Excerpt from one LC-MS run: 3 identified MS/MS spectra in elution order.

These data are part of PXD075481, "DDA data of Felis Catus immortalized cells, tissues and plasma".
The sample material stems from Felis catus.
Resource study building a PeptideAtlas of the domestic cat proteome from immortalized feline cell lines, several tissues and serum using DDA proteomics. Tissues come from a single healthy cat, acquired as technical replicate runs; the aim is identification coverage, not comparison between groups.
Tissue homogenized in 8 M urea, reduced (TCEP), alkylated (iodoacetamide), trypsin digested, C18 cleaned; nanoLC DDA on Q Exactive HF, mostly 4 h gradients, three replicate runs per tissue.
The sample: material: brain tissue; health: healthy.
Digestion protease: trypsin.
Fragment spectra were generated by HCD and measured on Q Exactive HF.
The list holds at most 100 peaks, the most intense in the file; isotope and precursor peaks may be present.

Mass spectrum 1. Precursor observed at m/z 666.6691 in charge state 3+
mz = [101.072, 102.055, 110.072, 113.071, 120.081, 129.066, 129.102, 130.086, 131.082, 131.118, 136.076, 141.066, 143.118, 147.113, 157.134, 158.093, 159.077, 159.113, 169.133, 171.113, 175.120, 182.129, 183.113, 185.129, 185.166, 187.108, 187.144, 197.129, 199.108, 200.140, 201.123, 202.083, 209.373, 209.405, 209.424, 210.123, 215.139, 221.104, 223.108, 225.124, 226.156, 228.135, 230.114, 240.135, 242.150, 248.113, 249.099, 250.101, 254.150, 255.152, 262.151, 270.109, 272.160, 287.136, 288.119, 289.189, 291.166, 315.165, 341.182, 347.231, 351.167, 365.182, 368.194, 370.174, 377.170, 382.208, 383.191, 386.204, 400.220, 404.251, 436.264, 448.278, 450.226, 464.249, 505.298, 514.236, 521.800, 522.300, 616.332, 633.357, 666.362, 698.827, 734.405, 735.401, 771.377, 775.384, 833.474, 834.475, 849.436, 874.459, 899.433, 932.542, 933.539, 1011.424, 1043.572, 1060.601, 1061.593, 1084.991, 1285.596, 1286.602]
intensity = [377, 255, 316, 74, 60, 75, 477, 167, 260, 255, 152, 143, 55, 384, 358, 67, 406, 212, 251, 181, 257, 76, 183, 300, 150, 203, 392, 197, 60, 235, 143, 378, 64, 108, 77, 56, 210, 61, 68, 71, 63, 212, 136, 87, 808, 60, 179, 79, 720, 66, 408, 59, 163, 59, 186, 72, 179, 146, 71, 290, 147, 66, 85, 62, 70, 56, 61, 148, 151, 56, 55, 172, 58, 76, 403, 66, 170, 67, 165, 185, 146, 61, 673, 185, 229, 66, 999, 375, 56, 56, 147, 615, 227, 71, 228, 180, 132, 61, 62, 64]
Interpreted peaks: 175.12 (y1 +R), 262.15 (y2 +S), 514.24 (y4 +HD), 771.38 (y7 +GTV), 899.43 (y8 +Q), 450.23 (y8^2), 1285.60 (y12), 185.13 (b2 +LA), 272.16 (b3 +S), 158.09 (y1-NH3), 698.83 (y13-NH3^2), 254.15 (b3-H2O), 157.13 (a2), 101.07 (imm Q), 102.06 (imm E), 110.07 (imm H), 255.15 (b3-H2O iso1), 1286.60 (y12 iso1)
Interpretation: LASAELQGSELQGTVHDSR 99%
Precursor error: +2.0 ppm
Protein's organism: Felis catus
Probably mixed in: GTIQVVTQGTSLK, charge 2, m/z 666.38; its peaks: 147.11 (y1), 159.08 (b2), 347.23 (y3), 400.22 (b4), 448.28 (y4), 505.30 (y5), 633.36 (y6), 734.41 (y7), 833.47 (y8), 932.54 (y9), 1060.60 (y10)

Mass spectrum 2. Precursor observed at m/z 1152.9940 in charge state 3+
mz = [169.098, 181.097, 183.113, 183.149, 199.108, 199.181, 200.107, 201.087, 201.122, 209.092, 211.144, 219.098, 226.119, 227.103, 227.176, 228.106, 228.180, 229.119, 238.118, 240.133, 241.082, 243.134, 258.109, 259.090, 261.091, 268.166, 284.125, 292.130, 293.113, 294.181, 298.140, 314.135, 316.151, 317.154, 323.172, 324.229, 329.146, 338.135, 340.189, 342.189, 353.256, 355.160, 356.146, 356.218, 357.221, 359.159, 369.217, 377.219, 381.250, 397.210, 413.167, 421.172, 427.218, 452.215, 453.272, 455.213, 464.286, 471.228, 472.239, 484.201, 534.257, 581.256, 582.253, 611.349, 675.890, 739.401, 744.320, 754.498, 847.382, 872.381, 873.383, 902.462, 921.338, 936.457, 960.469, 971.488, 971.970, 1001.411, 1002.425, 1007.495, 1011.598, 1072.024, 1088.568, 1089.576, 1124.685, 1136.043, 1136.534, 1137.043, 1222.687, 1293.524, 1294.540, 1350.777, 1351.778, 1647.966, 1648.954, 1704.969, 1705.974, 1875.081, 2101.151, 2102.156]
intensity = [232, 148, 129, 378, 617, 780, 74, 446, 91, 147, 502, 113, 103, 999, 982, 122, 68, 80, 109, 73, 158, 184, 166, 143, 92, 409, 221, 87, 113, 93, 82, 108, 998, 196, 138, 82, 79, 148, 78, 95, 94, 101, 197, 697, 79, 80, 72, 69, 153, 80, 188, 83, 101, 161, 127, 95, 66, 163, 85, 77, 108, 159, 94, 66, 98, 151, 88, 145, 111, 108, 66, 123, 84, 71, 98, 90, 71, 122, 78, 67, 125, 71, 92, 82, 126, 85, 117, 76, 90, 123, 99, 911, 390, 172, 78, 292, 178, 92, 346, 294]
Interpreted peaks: 754.50 (y7), 1011.60 (y10 +GAE), 1124.69 (y11 +L), 1350.78 (y13 +PE), 675.89 (y13^2), 1647.97 (y16 +PTV), 1704.97 (y17 +G), 1875.08 (y19 +GL), 2101.15 (y21 +PE), 227.18 (b2 +LL), 356.22 (b3 +E), 201.12 (y2-NH3), 199.18 (a2), 258.11 (int. GAE), 268.17 (int. VPA), 284.13 (int. PEG), 340.19 (int. PEL), 359.16 (int. TEQ), 381.25 (int. PAVL), 397.21 (int. EVPA), 421.17 (int. EQY), 427.22 (int. TVPE), 472.24 (int. LTEQ), 228.18 (b2 iso1), 357.22 (b3 iso1), 1351.78 (y13 iso1), 1705.97 (y17 iso1), 2102.16 (y21 iso1)
Interpretation: LLEVPAVLTEQYPEGLGPTVPELGAEGLRPLAK 90%
Precursor error: +19.8 ppm

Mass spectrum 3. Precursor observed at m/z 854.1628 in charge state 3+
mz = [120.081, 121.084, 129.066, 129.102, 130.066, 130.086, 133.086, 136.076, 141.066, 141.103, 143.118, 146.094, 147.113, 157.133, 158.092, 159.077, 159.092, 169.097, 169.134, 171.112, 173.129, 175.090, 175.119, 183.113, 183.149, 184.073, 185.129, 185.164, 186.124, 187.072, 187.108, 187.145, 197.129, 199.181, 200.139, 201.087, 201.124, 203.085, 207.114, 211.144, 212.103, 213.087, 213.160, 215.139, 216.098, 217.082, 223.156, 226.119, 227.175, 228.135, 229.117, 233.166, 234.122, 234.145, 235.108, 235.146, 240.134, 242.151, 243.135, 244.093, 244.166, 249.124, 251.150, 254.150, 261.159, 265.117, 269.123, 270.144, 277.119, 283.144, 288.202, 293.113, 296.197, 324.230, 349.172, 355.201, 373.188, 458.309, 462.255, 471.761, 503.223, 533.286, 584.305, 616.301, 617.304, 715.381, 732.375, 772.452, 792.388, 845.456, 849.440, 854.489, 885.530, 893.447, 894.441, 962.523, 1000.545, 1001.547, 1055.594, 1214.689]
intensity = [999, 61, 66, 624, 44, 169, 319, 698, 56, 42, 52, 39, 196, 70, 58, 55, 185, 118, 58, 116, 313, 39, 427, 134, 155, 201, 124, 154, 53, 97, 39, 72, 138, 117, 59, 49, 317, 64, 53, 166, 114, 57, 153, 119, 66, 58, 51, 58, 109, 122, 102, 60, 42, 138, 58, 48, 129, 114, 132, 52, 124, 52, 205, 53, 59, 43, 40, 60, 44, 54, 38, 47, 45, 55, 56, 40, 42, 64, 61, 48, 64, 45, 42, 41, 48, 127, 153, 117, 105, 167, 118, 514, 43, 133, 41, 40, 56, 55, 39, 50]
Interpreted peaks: 147.11 (y1 +K), 234.15 (y2 +S), 349.17 (y3 +D), 175.09 (y3^2), 462.26 (y4 +L), 533.29 (y5 +A), 792.39 (y8 +GMA), 893.45 (y9 +T), 373.19 (b3 +MLQ), 732.38 (b6 +M[+15.9949]LV), 845.46 (b7 +L), 1055.59 (b9 +PL), 129.10 (y1-H2O), 130.09 (y1-NH3), 235.15 (y2 iso1)
Interpretation: MLQM[+15.9949]LVLPLIISSLVTGMAALDSK 90%
Precursor error: +22.5 ppm
Protein's organism: Felis catus